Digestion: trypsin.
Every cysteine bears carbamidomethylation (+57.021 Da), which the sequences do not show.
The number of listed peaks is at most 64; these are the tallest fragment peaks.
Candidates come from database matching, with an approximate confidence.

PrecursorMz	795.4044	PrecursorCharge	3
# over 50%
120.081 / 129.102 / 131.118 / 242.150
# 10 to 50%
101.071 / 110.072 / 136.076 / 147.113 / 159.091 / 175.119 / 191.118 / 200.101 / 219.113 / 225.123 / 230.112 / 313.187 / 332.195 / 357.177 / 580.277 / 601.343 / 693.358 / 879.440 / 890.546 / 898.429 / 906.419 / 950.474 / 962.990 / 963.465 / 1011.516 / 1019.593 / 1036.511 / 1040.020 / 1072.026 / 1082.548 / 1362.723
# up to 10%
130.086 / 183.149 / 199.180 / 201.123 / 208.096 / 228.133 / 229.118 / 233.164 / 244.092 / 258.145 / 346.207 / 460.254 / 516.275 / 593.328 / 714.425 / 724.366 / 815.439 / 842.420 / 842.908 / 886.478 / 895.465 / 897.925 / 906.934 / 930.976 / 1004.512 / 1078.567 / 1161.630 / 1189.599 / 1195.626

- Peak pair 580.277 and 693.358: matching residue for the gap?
  Spacing 113.081 -> leucine or isoleucine (L/I), residue mass 113.084.

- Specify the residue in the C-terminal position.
  Lysine, symbol K.

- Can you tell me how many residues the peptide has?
  Peptide length = 20 residues.

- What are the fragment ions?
  y1 +K 147.113, y3 +AQ 346.207, y5 +SM(+15.99) 580.277, y6 +L 693.358, y7 +W 879.440, y8 +A 950.474, y9 +K 1078.567, y17++ 1036.511, y18++ +A 1072.026, b2 +LQ 242.150, b3 +A 313.187, b4 +F 460.254, y1-H2O 129.102, y1-NH3 130.086, y2-NH3 258.145, y5-CH4SO 516.275, y7-CH4SO 815.439, y8-CH4SO 886.478, y15-NH3++ 897.925, y17-CH4SO++ 1004.512, b2-NH3 225.123, int AF-CO 191.118, int QA 200.101, int LS 201.123, int AF 219.113, int DL 229.118, int QD 244.092, int AFL 332.195, int LQD 357.177, immonium Q 101.071, immonium F 120.081, immonium W 159.091, y15-NH3++ iso1 898.429

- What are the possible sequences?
  1. LQAFLQDLDDFKAWLSM(+15.99)AQK (firm, 99%)

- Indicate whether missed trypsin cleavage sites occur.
  The chain stayed uncut after K12, which makes 1.